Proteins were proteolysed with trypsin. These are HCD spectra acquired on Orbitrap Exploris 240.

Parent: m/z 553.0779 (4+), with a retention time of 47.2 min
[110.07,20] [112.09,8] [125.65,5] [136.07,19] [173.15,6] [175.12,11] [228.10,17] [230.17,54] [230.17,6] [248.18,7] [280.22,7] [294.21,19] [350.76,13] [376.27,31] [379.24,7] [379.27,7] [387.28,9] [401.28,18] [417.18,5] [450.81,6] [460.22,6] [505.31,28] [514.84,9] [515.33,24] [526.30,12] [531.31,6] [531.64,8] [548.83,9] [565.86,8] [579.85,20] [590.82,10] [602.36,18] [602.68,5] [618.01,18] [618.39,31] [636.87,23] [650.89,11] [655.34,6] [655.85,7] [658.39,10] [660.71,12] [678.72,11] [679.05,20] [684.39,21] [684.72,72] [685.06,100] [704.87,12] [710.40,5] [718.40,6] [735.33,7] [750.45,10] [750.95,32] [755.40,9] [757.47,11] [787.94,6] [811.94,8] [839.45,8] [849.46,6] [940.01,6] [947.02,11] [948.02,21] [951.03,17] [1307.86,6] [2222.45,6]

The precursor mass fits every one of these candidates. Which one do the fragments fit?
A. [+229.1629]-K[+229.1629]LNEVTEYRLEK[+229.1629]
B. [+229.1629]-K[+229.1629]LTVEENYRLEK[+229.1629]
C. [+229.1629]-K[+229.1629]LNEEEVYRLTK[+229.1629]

Candidate B: [+229.1629]-K[+229.1629]LTVEENYRLEK[+229.1629]. The b and y ions that match come to 10 for A, 18 for B and 6 for C.

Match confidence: 0.99
Assignments:
mz,ion
112.09,immonium R-NH3
136.07,immonium Y
230.17,cleaved tag
294.21,b1^2
350.76,b2^2
376.27,y1
379.24,y4-NH3^2
401.28,b3^2
450.81,b4^2
505.31,y2
515.33,b5^2
526.30,y6^2
531.31,b9^3
531.64,b9^3 iso1
579.85,b6^2
590.82,y7^2
618.39,y3
636.87,b7^2
655.34,y8^2
655.85,y8^2 iso1
704.87,y9^2
718.40,b8^2
755.40,y10^2
757.47,y4-NH3
787.94,b9-NH3^2
811.94,y11^2